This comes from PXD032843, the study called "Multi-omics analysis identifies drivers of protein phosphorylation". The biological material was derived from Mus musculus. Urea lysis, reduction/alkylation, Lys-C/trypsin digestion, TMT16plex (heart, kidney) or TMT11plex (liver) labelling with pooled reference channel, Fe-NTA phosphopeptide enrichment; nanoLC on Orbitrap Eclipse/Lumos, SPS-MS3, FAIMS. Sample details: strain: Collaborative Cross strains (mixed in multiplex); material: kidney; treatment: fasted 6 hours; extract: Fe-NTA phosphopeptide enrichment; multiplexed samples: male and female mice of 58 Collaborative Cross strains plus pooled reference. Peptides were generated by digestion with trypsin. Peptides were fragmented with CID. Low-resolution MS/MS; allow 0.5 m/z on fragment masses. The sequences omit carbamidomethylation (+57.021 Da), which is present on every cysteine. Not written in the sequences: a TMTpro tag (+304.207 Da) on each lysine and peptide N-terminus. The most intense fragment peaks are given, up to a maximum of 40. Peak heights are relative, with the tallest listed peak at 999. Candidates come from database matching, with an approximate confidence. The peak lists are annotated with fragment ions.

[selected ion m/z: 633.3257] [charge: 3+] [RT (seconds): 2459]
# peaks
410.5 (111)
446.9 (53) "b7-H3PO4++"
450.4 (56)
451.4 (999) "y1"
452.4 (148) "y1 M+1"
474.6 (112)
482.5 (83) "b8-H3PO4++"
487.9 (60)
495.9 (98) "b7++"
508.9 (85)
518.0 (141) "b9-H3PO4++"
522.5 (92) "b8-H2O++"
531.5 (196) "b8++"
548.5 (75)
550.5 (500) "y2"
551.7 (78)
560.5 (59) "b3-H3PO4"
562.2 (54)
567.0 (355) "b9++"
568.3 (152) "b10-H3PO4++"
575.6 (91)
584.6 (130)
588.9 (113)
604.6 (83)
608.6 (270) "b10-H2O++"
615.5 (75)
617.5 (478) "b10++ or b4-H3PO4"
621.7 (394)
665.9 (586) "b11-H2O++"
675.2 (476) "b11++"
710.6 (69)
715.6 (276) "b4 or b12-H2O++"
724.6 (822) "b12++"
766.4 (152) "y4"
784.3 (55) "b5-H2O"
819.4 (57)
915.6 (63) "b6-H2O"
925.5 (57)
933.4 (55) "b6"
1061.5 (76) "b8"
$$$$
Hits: {"SS(+79.97)VGSMGAATDVK": "60%", "S(+79.97)SVGSMGAATDVK": "30%", "SSVGS(+79.97)MGAATDVK": "5%"}
Source protein: BAR/IMD domain-containing adapter protein 2-like 2 (Baiap2l2, Q80Y61)
Organism: Mus musculus